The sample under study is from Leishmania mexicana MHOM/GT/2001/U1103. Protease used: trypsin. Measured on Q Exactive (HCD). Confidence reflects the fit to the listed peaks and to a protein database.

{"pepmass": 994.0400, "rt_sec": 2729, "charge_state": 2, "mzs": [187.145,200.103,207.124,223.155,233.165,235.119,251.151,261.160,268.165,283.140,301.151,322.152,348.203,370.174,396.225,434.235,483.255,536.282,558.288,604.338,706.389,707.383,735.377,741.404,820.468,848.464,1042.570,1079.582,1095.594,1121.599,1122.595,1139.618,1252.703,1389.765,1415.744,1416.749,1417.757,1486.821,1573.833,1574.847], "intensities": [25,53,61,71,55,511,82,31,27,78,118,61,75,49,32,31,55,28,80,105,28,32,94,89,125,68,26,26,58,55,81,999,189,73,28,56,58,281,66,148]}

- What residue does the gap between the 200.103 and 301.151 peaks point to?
  The residue mass of threonine (T) is 101.048, which matches the gap of 101.048.

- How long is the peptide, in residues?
  A total of 20 residues.

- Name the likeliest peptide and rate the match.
  GAATLSPHLPSTLHGITTGR [99%]

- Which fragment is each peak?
  y11 1139.618
PH internal 235.119
y14 1486.821
y12 1252.703
a9 820.468
b4 301.151
y6 604.338
b8 735.377
y7 741.404
HL internal 251.151
y11-NH3 1122.595
b12-H2O++ 558.288
b4-H2O 283.140
PHL internal 348.203
y13 1389.765
HL-CO internal 223.155
b9 848.464
y15 1573.833
SPH internal 322.152
PH-CO internal 207.124
y11-H2O 1121.599
b6-H2O 483.255
b3 200.103
b5-H2O 396.225
a8 707.383
y4 434.235
PSTLH internal 536.282
y10 1042.570

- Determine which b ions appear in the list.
  b3, b4, b8 and b9.

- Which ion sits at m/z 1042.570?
  Assignment for m/z 1042.570: y10, i.e. the last 10 residues (STLHGITTGR), charge 1+.

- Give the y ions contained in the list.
  y4, y6, y7, y10, y11, y12, y13, y14 and y15.